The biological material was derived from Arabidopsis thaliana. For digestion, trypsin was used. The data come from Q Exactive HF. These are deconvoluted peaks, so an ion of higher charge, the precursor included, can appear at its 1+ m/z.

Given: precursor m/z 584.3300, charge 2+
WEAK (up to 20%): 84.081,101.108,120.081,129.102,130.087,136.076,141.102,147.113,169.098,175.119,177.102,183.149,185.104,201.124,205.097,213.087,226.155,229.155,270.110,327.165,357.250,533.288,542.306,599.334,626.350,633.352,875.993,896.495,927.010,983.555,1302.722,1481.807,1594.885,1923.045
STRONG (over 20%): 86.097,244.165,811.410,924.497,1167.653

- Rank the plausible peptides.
  [+27.9949]-RPLFGPDLPK (confidence 0.85)

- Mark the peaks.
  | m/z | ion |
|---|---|
| 1167.65 | precursor+ |
| 811.41 | b7+ |
| 244.17 | y2+ |
| 924.50 | b8+ |
| 86.10 | imm(L/I) |
| 129.10 | y1-H2O+ |
| 226.16 | y2-H2O+ |
| 120.08 | imm(F) |
| 357.25 | y3+ |
| 147.11 | y1+ |
| 185.10 | b1+ |
| 84.08 | imm(K-NH3) |
| 177.10 | FG-CO internal |
| 205.10 | FG internal |
| 983.56 | y9+ |
| 542.31 | b4+ |
| 599.33 | b5+ |
| 130.09 | y1-NH3+ |
| 213.09 | PD internal |
| 270.11 | GPD internal |
| 101.11 | imm(K) |
| 626.35 | y6+ |
| 896.50 | a8+ |

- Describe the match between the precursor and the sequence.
  The calculated m/z is 584.3297, so the error is +0.6 ppm.

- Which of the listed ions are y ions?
  y1, y2, y3, y6 and y9.

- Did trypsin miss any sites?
  Missed cleavages: none.

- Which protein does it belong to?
  Phosphoenolpyruvate carboxylase 2 (PPC2, Q5GM68), residues 491 to 500 (not unique: other genes encoding it, 5).